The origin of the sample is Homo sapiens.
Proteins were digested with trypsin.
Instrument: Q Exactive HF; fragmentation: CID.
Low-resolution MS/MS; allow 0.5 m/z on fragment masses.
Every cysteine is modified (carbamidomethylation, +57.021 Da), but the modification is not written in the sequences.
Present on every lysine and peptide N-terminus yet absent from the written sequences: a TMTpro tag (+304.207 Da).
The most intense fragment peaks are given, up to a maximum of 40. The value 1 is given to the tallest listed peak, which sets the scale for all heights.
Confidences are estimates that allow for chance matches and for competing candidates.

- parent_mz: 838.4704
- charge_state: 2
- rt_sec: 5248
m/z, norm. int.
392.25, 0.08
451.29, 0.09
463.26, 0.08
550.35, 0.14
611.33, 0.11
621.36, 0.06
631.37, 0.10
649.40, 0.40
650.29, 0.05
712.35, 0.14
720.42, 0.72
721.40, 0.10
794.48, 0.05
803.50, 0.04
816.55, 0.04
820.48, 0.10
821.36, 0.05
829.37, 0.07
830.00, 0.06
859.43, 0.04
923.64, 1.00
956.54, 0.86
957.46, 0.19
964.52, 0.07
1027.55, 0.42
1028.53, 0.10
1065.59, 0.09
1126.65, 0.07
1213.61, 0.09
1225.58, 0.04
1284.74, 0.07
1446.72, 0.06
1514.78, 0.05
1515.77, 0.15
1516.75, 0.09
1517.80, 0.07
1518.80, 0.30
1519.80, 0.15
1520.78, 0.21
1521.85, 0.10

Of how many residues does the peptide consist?
Number of residues: 10.

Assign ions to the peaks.
b1+ = 392.25; y1+ = 451.29; b2+ = 463.26; b3+ = 550.35; y2+ = 611.33; a4+ = 621.36; b4-H2O+ = 631.37; b4+ = 649.40; b4+ M+1 = 650.29; y3+ = 712.35; b5+ = 720.42; b5+ M+1 = 721.40; precursor-H2O++ = 829.37; y4+ = 859.43; y5+ = 956.54; y5+ M+1 = 957.46; b7+ = 964.52; y6+ = 1027.55; y6+ M+1 = 1028.53; b8+ = 1065.59; y7+ = 1126.65; y8+ = 1213.61; b9+ = 1225.58; y9+ = 1284.74

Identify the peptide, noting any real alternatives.
#1 SASVAPFTCK (99%)

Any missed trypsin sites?
There are none.

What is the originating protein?
Nuclear pore complex protein Nup153 (NUP153, P49790), residues 1057 to 1066.

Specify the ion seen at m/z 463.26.
Ion: b2+. m/z: 463.26. Corresponds to the first 2 residues (SA), charge 1+.